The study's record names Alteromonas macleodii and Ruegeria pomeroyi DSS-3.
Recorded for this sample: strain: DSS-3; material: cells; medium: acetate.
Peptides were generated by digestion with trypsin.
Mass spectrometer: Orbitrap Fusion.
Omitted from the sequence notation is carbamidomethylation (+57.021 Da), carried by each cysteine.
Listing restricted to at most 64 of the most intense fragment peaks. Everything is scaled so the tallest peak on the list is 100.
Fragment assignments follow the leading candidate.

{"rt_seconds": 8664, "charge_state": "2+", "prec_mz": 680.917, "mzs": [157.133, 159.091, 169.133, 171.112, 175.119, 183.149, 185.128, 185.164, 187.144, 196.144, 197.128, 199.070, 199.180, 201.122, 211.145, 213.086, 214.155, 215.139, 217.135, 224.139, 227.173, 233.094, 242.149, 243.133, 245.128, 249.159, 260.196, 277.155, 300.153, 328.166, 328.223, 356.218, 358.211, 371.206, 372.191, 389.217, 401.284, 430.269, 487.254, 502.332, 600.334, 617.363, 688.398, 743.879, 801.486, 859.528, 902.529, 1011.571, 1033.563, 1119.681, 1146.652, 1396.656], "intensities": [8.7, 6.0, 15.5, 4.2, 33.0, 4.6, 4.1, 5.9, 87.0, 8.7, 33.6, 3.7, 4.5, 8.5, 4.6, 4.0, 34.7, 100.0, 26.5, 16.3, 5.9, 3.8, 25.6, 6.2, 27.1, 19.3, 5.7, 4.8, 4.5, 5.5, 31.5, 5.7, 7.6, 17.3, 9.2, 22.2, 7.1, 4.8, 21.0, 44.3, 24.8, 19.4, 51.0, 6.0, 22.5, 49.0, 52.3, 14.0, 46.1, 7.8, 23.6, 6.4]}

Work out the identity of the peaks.
260.196 -> y(2), 859.528 -> y(7), 430.269 -> y(7)++, 1119.681 -> y(9), 242.149 -> b(2), 389.217 -> b(3), 224.139 -> b(2)-H2O, 371.206 -> b(3)-H2O, 372.191 -> b(3)-NH3, 214.155 -> a(2), 356.218 -> int. IEL, 358.211 -> int. FLP, 487.254 -> int. PFIE

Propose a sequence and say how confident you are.
QLFLPFIELIK, 0.99
Likely interfering peptide: TLLMTIADTILR (2+), giving 175.119 -> y(1), 215.139 -> b(2), 328.223 -> b(3), 401.284 -> y(3), 502.332 -> y(4), 617.363 -> y(5), 688.398 -> y(6), 801.486 -> y(7), 902.529 -> y(8), 1033.563 -> y(9), 1146.652 -> y(10)